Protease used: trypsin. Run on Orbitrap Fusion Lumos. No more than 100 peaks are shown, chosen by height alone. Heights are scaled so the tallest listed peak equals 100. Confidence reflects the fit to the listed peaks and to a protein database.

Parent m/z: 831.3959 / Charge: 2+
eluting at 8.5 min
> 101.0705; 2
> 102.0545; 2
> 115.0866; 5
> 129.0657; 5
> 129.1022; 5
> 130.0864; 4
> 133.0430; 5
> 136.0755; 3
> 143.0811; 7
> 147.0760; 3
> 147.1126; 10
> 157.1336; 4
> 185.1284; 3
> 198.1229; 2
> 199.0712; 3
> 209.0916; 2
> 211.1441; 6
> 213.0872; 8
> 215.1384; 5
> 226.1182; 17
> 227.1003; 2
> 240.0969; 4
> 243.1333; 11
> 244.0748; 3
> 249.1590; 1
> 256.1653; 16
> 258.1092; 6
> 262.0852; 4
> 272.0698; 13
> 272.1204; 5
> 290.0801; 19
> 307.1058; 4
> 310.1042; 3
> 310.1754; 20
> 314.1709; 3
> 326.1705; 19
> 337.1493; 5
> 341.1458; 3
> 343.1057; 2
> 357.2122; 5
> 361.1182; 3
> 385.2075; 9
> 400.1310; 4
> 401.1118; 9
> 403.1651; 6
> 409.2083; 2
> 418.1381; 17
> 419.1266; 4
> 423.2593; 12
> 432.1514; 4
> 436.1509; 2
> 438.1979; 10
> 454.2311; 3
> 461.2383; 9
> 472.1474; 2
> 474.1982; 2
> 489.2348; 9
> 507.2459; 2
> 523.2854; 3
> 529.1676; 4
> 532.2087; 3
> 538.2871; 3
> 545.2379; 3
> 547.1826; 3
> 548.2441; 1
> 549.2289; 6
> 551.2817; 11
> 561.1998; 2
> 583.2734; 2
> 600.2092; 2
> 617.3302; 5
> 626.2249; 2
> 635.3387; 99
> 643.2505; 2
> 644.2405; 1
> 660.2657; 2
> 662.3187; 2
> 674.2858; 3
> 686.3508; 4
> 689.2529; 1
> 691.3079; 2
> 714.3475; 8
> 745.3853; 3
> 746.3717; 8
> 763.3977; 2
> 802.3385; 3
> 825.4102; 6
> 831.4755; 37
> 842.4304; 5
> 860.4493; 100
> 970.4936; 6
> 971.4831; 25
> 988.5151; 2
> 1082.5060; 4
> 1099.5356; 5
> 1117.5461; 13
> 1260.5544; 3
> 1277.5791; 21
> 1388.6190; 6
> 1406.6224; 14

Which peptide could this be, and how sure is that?
- AAIEC[Carbamidomethyl]EQPQPDLYK, probability 0.99

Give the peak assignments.
immonium Q = 101.0705, immonium E = 102.0545, a2 = 115.0866, y1-H2O = 129.1022, y1-NH3 = 130.0864, immonium C(cam) = 133.0430, immonium Y = 136.0755, b2 = 143.0811, y1 = 147.1126, int AI-CO = 157.1336, int AI = 185.1284, int QP-CO = 198.1229, int PD = 213.0872, int IE-CO = 215.1384, int QP = 226.1182, int EQ-H2O = 240.0969, int IE = 243.1333, b3 = 256.1653, int EQ = 258.1092, int EC[Carbamidomethyl]-CO = 262.0852, int EC[Carbamidomethyl]-H2O = 272.0698, int EC[Carbamidomethyl] = 290.0801, y2 = 310.1754, int AIE = 314.1709, int PDL = 326.1705, int QPD = 341.1458, a4 = 357.2122, b4 = 385.2075, int C[Carbamidomethyl]EQ-H2O = 400.1310, int IEC[Carbamidomethyl] = 403.1651, int C[Carbamidomethyl]EQ = 418.1381, y3 = 423.2593, int PQPD = 438.1979, int QPDL = 454.2311, int AIEC[Carbamidomethyl] = 474.1982, int PDLY = 489.2348, int IEC[Carbamidomethyl]E = 532.2087, y4 = 538.2871, b5 = 545.2379, int EC[Carbamidomethyl]EQ = 547.1826, int PQPDL = 551.2817, y5-H2O = 617.3302, y5 = 635.3387, b6 = 674.2858, int PQPDLY = 714.3475, y6-H2O = 745.3853, y6-NH3 = 746.3717, y6 = 763.3977, b7 = 802.3385, y7 = 860.4493, y8-H2O = 970.4936, y8-NH3 = 971.4831, y8 = 988.5151, y9-H2O = 1099.5356, y9 = 1117.5461, y10-NH3 = 1260.5544, y10 = 1277.5791, y11-H2O = 1388.6190, y11 = 1406.6224